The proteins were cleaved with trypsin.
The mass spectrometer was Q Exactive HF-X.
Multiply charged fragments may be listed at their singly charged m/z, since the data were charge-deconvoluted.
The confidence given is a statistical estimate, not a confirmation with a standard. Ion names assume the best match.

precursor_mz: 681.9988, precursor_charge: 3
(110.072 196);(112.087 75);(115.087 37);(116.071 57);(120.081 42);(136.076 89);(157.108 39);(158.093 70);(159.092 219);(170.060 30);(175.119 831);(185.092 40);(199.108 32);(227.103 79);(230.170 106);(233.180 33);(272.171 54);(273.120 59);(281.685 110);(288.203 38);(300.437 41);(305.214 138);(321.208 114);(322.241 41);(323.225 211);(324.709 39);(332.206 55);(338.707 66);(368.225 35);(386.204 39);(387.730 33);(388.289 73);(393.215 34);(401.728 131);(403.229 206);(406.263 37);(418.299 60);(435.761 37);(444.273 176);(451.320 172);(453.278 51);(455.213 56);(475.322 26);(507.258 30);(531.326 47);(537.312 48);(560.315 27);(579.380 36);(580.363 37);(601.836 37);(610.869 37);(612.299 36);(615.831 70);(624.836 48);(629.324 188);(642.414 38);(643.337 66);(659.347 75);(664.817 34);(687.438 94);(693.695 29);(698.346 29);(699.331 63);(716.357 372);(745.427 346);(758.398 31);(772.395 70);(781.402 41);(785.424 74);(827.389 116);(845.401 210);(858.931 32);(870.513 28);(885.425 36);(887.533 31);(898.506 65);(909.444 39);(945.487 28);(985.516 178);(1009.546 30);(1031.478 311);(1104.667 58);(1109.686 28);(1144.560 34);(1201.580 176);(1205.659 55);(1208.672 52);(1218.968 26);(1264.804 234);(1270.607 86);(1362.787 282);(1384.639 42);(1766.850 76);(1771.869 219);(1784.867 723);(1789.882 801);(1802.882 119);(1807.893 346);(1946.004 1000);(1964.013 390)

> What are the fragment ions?
175.119  y1
403.229  y3
629.324  y5
716.357  y6
845.401  y7
1031.478  y8
1144.560  y9
1201.580  y10
406.263  b1
281.685  b2(2+)
338.707  b3(2+)
507.258  b6(2+)
664.817  b8(2+)
157.108  y1-H2O
158.093  y1-NH3
273.120  y2-NH3
386.204  y3-NH3
612.299  y5-NH3
698.346  y6-H2O
699.331  y6-NH3
827.389  y7-H2O
1270.607  y11-H3PO4
1384.639  y12-H3PO4
745.427  b4-H3PO4
401.728  b5-H3PO4(2+)
615.831  b8-H3PO4(2+)
659.347  b9-H3PO4(2+)
772.395  b11-H3PO4(2+)
455.213  PELD internal
112.087  Imm-R-NH3
159.092  Imm-W
305.214  cleaved tag

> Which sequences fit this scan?
(tmtpro)-TRNS(ph)GIWESPELDR 0.99